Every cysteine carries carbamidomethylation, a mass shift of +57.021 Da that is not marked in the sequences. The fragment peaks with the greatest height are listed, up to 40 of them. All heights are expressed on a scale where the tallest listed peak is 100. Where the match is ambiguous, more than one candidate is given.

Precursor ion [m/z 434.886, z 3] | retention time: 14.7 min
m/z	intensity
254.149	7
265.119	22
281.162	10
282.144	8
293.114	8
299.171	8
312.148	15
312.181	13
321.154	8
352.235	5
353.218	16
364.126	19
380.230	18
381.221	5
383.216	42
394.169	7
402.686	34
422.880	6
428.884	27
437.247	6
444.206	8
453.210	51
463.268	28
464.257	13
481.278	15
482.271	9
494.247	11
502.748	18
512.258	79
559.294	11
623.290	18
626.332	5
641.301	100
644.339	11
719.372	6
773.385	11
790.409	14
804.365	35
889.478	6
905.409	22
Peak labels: 641.301 y5 | 512.258 y4 | 453.210 y7++ | 383.216 y3 | 804.365 y6 | 402.686 y6++ | 428.884 parent-H2O+++ | 265.119 TY internal | 905.409 y7 | 380.230 b4-H2O | 502.748 y8++ | 623.290 y5-H2O | 481.278 b5-H2O | 312.148 y5-H2O++ | 312.181 y2 | 773.385 b7-H2O | 644.339 b6-H2O | 494.247 y4-H2O | 281.162 b3-H2O | 444.206 y7-H2O++ | 321.154 y5++ | 282.144 b3-NH3 | 293.114 YE internal | 299.171 b3 | 394.169 y6-NH3++
Candidates, best first:
#1 QGLVTYEEAHR [0.99]
Modified residues: none | Molecular formula: C56H87N17O19 | Calculated mass: 1301.6364 Da | Backbone bonds with an ion: 7 of 10 | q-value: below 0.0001 | Precursor neutral mass: 1301.636 Da | Residues whose order the peaks leave open: Q1-L3, H10-R11

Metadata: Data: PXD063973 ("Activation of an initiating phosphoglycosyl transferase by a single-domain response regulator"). Derived from Myxococcus xanthus DK 1622. Cleavage enzyme: trypsin. The peptide ions were fragmented by HCD; the mass spectrometer was Orbitrap Exploris 480.